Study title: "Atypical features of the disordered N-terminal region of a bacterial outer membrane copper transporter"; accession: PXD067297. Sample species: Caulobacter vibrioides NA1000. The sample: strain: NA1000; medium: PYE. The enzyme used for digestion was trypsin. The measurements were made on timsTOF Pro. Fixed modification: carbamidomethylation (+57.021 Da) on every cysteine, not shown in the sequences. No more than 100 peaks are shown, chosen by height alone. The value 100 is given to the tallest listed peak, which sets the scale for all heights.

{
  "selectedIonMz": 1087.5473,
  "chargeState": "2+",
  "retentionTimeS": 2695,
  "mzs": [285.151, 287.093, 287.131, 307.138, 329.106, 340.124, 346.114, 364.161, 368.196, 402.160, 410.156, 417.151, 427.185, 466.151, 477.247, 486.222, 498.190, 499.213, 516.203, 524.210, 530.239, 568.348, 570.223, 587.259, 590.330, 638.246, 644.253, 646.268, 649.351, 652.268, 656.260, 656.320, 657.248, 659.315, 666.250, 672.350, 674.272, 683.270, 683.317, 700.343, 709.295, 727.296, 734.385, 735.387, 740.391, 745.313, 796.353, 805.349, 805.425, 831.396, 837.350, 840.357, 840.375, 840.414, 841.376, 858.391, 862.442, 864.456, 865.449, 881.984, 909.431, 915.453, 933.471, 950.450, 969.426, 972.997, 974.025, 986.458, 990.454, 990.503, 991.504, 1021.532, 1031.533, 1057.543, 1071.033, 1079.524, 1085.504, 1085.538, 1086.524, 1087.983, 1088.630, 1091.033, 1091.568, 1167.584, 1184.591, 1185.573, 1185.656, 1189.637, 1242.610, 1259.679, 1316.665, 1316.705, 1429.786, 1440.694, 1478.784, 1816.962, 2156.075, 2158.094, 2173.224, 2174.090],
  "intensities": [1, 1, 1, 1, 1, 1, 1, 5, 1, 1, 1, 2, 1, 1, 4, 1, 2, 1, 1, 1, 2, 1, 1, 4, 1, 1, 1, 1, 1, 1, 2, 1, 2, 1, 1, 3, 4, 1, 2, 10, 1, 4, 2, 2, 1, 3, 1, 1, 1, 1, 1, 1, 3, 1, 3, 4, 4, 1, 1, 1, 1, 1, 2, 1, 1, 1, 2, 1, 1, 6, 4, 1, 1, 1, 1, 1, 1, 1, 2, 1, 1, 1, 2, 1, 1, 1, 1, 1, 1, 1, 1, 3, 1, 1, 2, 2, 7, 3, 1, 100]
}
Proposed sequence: NDQGTGTAIGAVVGAGAGSLIGCK
Match confidence: 0.99
Modifications: only the fixed ones; Molecular formula: C89H152N28O33S; Theoretical neutral mass: 2173.0797 Da; Precursor mass error: +0.1 ppm; Cleavages seen: 18 of 23; From protein: SH3 domain protein (CCNA_03169, A0A0H3CAX6); Position in protein: 74-97; Observed mass: 2173.080 Da; Order taken from the database: N1-D2, G4-T5, G6-T7, G18-S19, C23-K24
Peak assignments:
y2: 307.14
b3-H2O: 340.12
y3: 364.16
int DQGT: 402.16
y4: 477.25
b5-H2O: 498.19
b5: 516.20
y5: 590.33
b7-H2O: 656.26
b7-NH3: 657.25
b7: 674.27
b8-H2O: 727.30
y7: 734.39
y7 isotope: 735.39
b8: 745.31
y8: 805.43
b9-H2O: 840.38
b9-H2O isotope: 841.38
b9: 858.39
y9: 862.44
y10-H2O: 915.45
y10: 933.47
b11-NH3: 969.43
y22^2+: 973.00
b11: 986.46
y11: 990.50
y11 isotope: 991.50
y23-H2O^2+: 1021.53
b12: 1085.54
b13-NH3: 1167.58
b13: 1184.59
y14: 1259.68
y15: 1316.71
y16: 1429.79
b17: 1440.69
y21: 1816.96
prec: 2174.09